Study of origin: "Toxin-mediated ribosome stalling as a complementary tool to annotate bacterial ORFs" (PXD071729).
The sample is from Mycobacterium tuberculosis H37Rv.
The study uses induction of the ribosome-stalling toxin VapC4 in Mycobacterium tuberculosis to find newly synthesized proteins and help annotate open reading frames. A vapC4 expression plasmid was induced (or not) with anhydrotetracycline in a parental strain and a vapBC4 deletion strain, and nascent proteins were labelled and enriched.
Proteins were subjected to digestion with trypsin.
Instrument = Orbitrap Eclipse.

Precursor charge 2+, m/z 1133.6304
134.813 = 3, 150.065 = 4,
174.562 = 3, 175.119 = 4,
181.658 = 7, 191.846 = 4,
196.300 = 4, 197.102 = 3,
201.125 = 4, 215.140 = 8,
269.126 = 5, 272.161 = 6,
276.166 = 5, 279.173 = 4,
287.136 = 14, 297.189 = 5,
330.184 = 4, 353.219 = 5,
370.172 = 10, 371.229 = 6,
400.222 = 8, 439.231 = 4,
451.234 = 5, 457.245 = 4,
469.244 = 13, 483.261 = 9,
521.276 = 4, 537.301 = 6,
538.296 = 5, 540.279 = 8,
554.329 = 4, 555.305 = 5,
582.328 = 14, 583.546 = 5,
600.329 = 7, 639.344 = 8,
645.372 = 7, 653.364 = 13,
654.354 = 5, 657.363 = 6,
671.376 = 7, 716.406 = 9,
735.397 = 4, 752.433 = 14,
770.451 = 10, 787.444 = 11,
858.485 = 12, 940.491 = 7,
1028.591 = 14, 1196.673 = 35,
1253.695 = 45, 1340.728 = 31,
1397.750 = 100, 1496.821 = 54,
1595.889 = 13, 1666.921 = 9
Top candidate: LTGQTVAVVGSGPAGLAAAQQLTR [almost certain]
Modifications: none
Explained intensity: 77%
Cleavages seen: 17 of 23
Protein's organism: Mycobacterium tuberculosis
Order not shown by the fragments: L1-T2, T5-V6, P13-A14, G15-L16, Q20-L22
Ion assignments:
175.119 y1
276.166 y2
645.372 y5
716.406 y6
787.444 y7
858.485 y8
1028.591 y10
1196.673 y12
1253.695 y13
1340.728 y14
1397.750 y15
1496.821 y16
1595.889 y17
1666.921 y18
215.140 b2
272.161 b3
400.222 b4
600.329 b6
671.376 b7
770.451 b8
483.261 b5-H2O
582.328 b6-H2O
653.364 b7-H2O
654.354 b7-NH3
752.433 b8-H2O
201.125 internal TV
269.126 internal TGQ-H2O
287.136 internal TGQ
371.229 internal TVAV